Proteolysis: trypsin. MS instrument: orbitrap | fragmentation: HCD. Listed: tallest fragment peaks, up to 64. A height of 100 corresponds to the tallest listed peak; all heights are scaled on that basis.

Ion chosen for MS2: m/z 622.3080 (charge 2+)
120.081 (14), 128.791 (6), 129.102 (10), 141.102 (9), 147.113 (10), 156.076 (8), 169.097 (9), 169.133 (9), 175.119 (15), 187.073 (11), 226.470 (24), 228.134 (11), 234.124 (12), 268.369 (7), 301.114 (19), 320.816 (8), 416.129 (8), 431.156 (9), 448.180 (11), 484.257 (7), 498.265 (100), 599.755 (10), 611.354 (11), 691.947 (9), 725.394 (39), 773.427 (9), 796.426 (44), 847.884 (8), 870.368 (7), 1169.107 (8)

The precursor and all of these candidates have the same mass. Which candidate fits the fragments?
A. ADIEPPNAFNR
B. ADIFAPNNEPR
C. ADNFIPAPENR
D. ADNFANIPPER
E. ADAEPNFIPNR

Option D.

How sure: almost certain, 99%
Peak assignments: y4 at 498.27 | y7 at 796.43 | y6 at 725.39 | b3 at 301.11 | y1 at 175.12 | imm F at 120.08 | b2 at 187.07 | y5 at 611.35 | b4 at 448.18 | int NI at 228.13 | b4-NH3 at 431.16